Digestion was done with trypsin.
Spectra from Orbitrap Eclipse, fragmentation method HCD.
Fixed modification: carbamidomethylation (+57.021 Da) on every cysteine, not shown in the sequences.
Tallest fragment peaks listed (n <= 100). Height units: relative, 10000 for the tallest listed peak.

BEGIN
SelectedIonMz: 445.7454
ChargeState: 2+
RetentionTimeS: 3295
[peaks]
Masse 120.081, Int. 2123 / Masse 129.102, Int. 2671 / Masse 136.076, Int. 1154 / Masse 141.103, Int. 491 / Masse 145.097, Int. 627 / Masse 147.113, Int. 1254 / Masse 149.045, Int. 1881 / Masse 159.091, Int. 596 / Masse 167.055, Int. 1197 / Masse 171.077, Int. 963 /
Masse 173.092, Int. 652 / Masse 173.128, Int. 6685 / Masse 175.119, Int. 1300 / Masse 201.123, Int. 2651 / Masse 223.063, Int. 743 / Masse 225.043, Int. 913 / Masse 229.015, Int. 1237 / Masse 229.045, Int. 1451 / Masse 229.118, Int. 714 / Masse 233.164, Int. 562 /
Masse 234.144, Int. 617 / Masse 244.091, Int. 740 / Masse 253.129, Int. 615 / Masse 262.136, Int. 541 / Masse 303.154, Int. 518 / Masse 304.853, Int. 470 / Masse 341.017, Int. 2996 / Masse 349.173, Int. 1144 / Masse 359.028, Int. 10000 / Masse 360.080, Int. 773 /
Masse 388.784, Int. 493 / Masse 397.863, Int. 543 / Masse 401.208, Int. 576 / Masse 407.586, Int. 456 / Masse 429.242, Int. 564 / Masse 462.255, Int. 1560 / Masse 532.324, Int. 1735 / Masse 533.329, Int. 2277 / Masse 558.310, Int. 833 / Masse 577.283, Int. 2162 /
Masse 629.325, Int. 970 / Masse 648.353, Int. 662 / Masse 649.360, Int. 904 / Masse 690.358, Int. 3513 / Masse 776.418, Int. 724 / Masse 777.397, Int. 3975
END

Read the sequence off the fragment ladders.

The precursor m/z of 445.7454 at charge 2+ translates to a neutral mass of 889.476 Da.

y ladder from the C-terminus, baseline water + proton = 19.018:
y1 147.113: +128.095 = K
y2 262.136: +115.023 = D
y3 349.173: +87.037 = S
y4 462.255: +113.082 = L/I
y5 577.283: +115.028 = D
y6 690.358: +113.075 = L/I
y7 777.397: +87.039 = S
Intact peptide (MH+) less the final y ion: 113.09 = L/I

b ladder from the N-terminus, baseline proton = 1.007:
b2 201.123: +200.116 = a gap (could be L/I + S, or T + V, in either order)
b4 429.242: +228.119 = a gap (could be D + L/I, or E + V, in either order)

LSIDLSDK, calculated mass 889.476 Da, is the peptide that was matched. The masses do not tell L from I, so that choice is not read from the ladders.

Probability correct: 99%
What each peak is:
- 129.102: y1-H2O
- 147.113: y1
- 173.128: a2
- 201.123: b2
- 262.136: y2
- 349.173: y3
- 429.242: b4
- 462.255: y4
- 577.283: y5
- 690.358: y6
- 777.397: y7